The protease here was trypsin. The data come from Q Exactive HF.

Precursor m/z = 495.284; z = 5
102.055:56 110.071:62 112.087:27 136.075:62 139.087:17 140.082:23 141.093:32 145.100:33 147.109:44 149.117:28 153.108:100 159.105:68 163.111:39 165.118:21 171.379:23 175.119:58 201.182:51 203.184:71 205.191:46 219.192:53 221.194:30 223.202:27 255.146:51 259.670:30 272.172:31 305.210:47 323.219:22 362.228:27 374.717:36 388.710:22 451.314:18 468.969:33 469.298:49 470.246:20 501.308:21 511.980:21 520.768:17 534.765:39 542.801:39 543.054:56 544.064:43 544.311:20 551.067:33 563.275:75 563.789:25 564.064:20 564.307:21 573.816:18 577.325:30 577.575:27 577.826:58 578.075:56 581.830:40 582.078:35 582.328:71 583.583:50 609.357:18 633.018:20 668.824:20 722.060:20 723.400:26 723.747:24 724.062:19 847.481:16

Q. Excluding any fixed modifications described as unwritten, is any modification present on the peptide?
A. Yes. Modification(s): an iTRAQ 8-plex tag on the N-terminus, an iTRAQ 8-plex tag on K10 and an iTRAQ 8-plex tag on K11.

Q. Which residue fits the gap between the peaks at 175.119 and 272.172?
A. The difference is 97.053, which corresponds to proline (P), residue mass 97.053.

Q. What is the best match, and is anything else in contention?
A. (+304.21)-GREEYEGPNK(+304.21)K(+304.21)PR, 99%

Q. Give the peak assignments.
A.
175.119	y1
272.172	y2
468.969	y7+++
511.980	y8+++
609.357	y10+++
362.228	b1
259.670	b2++
388.710	b4++
470.246	b5++
534.765	b6++
563.275	b7++
668.824	b9++
255.146	y2-NH3
501.308	b2-NH3
102.055	immonium E
112.087	immonium R-NH3
136.075	immonium Y
305.210	tag ion

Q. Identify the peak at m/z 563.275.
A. The peak at m/z 563.275 comes from b7++, that is, the first 7 residues (GREEYEG), charge 2+.

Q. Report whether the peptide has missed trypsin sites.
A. Missed cleavage count: 2; located after R2 and K10.